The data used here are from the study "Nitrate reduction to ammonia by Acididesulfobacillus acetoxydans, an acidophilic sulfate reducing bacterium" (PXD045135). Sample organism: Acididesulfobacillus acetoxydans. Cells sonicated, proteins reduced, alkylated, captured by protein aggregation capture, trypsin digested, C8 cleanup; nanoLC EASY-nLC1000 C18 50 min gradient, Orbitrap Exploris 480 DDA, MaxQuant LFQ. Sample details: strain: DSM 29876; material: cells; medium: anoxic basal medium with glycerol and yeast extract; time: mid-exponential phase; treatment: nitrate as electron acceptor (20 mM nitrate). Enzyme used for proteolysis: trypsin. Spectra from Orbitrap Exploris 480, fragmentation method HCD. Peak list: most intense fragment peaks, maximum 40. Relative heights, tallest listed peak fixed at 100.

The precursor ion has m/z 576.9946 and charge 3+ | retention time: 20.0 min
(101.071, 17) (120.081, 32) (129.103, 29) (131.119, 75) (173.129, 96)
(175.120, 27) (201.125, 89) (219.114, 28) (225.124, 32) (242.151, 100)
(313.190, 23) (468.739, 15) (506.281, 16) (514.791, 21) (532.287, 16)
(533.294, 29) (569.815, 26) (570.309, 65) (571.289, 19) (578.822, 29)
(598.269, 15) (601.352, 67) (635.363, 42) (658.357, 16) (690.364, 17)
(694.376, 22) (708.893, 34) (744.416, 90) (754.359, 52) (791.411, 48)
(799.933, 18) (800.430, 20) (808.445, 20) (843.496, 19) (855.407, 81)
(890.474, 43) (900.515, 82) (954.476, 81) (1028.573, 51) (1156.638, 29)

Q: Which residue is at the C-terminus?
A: Arginine [R].

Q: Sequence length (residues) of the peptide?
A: It contains 16 residues.

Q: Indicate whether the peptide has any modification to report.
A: No, nothing to report.

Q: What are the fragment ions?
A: 242.151 [b2], 744.416 [y14 2+], 900.515 [y9], 601.352 [y5], 570.309 [y11-NH3 2+], 1028.573 [y10], 635.363 [y12 2+], 708.893 [y13 2+], 225.124 [b2-NH3], 120.081 [imm F], 578.822 [y11 2+], 1156.638 [y11], 219.114 [internal AF], 175.120 [y1], 313.190 [b3], 514.791 [y10 2+], 800.430 [y15-NH3 2+ isotope], 808.445 [y15 2+], 843.496 [y8], 799.933 [y15-NH3 2+], 101.071 [imm Q], 506.281 [y10-NH3 2+]

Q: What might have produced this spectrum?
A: LQAFIQQGGGKPVMVR (99%)
Further peaks fit a co-eluting peptide: TVVTGVEM[Oxidation]FR (2+), giving 201.125 [b2], 598.269 [y4], 754.359 [y6], 855.407 [y7], 954.476 [y8]